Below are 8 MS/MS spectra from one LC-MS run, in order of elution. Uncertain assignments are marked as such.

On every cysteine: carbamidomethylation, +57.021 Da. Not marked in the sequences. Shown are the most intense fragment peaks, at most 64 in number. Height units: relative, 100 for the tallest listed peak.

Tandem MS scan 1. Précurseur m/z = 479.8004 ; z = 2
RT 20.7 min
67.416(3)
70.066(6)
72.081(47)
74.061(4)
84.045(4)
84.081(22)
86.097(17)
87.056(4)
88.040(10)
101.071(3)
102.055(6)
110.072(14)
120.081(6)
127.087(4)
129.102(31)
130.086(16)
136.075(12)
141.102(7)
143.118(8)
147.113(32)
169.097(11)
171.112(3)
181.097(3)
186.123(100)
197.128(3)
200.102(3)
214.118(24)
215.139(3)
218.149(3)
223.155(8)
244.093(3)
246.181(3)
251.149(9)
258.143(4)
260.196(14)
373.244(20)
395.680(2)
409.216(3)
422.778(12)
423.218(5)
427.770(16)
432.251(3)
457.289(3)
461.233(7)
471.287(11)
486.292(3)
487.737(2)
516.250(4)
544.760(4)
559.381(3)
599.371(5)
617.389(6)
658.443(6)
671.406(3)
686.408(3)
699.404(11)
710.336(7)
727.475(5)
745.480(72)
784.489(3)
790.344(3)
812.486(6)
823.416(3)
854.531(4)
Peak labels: none made
Best candidate: no peptide assigned

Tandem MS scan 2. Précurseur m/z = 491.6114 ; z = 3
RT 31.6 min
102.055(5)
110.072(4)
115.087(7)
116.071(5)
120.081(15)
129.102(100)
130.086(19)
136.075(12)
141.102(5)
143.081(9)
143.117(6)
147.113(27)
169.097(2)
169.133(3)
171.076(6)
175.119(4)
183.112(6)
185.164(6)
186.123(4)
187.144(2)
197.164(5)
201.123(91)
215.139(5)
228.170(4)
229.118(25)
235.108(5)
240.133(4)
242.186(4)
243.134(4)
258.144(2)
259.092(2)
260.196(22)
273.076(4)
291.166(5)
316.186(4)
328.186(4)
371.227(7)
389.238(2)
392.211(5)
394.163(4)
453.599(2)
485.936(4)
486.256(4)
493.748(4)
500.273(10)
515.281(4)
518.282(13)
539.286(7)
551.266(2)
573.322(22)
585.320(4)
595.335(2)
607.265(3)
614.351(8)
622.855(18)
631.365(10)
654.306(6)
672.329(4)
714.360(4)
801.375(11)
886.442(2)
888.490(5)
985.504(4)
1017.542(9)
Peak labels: 102.055 [a1], 129.102 [y1-H2O], 130.086 [y1-NH3], 147.113 [y1], 187.144 [y3++], 201.123 [a2], 229.118 [b2], 242.186 [y2-H2O], 260.196 [y2], 485.936 [prec-NH3+++], 622.855 [y11++]
Best candidate: EVALLESETQLLK
Match probability: 0.30

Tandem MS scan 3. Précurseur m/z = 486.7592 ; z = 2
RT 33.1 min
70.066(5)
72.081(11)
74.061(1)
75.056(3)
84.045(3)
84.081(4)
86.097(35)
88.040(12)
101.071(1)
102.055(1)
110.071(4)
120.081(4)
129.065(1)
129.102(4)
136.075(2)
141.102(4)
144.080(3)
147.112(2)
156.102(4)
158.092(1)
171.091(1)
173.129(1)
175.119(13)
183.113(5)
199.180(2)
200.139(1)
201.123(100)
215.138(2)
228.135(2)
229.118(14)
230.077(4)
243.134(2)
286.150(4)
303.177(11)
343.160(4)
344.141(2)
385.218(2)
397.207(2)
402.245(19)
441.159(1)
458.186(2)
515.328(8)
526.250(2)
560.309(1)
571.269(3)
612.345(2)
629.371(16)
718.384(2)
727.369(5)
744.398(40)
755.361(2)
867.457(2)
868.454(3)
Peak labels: 70.066 [Imm-P], 86.097 [Imm-L/I], 88.040 [Imm-D], 158.092 [y1-NH3], 173.129 [a2], 175.119 [y1], 183.113 [b2-H2O], 200.139 [int(NL-CO)], 201.123 [b2], 228.135 [int(NL)], 560.309 [y5], 727.369 [b7], 755.361 [y7-NH3], 867.457 [y8-H2O], 868.454 [y8-NH3]
Best candidate: SLPDSNLAR
Match probability: 0.30

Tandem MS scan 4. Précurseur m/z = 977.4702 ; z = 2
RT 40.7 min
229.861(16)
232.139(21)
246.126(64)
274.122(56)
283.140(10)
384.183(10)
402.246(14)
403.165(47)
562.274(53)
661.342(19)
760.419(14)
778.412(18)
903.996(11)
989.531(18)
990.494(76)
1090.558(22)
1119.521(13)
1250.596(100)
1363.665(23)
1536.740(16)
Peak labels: 232.139 [y2], 246.126 [int(IC-CO)], 274.122 [int(IC)], 402.246 [y4], 562.274 [y5], 661.342 [y6], 760.419 [y7], 989.531 [y9], 1090.558 [y10], 1250.596 [y11], 1363.665 [y12]
Best candidate: IGMGSGSICTTQVVCAVGR at M+1
Match probability: 0.90
Calculated mass: 1951.9278 Da | Backbone bonds with an ion: 9 of 18

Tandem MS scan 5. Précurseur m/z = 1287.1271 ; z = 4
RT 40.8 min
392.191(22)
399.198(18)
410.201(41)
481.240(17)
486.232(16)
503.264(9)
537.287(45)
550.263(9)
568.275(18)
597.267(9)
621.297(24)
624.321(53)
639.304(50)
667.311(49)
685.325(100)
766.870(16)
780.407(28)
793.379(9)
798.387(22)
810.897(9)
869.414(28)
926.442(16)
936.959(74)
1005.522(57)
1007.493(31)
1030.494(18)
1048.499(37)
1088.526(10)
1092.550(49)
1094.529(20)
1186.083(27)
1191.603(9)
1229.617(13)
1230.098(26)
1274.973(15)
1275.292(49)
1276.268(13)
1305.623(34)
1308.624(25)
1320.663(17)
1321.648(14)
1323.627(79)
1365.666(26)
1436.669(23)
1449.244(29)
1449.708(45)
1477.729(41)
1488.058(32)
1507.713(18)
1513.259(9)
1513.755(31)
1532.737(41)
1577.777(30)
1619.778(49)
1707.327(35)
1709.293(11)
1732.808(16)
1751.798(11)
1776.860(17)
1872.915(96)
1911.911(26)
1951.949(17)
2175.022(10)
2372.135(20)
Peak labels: none made
Best candidate: no peptide assigned

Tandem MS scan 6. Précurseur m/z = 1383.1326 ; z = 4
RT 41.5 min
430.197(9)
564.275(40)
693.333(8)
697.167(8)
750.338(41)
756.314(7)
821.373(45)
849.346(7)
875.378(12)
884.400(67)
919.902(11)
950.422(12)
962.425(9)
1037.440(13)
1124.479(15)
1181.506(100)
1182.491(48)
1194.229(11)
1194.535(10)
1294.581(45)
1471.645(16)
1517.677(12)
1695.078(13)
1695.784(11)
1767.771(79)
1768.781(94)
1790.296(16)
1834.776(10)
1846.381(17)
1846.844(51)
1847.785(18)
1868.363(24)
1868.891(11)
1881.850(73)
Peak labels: none made
Best candidate: none found

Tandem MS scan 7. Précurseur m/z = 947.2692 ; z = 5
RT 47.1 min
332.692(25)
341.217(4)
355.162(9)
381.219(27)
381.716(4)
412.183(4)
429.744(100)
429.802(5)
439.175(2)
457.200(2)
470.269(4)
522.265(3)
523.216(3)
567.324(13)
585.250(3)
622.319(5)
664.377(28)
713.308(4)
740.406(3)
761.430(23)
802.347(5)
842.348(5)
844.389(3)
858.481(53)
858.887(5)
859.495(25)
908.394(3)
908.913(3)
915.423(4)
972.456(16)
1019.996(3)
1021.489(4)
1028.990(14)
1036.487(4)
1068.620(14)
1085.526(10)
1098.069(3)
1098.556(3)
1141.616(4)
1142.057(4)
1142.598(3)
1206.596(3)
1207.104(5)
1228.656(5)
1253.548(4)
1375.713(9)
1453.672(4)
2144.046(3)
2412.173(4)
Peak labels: 332.692 [y6++], 341.217 [b3], 355.162 [int(PQE)], 381.219 [y7++], 412.183 [int(QEGP)], 429.744 [y8++], 470.269 [y4], 522.265 [b10++], 567.324 [y5], 585.250 [int(PTEEQ)], 664.377 [y6], 713.308 [int(PTEEQQ)], 740.406 [y14++], 761.430 [y7], 844.389 [b16++], 858.481 [y8], 972.456 [b18++], 1019.996 [b19-H2O++], 1028.990 [b19++], 1068.620 [y10], 1085.526 [b20++], 1206.596 [b22++], 1207.104 [b22++ 13C], 2412.173 [b22]
Best candidate: LQVPGEHGPQGPPYDDQQLLLEPTEEQQEGPQEPLPPPPPPTR
Match probability: 0.90
Calculated mass: 4731.3093 Da | Backbone bonds with an ion: 14 of 42

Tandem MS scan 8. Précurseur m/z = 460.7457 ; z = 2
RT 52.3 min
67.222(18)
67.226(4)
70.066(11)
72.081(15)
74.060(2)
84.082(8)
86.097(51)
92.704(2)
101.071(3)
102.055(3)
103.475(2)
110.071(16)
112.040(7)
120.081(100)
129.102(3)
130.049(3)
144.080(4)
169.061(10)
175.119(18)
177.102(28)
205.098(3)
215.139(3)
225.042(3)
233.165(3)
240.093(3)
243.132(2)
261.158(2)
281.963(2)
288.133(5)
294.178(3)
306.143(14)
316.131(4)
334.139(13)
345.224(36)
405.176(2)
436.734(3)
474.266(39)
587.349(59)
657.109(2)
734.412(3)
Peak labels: none made
Best candidate: not identified

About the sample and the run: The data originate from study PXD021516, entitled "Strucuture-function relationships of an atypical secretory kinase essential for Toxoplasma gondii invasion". The origin of the sample is Toxoplasma gondii GT1. The sample was digested using trypsin. Source instrument: Q Exactive Plus.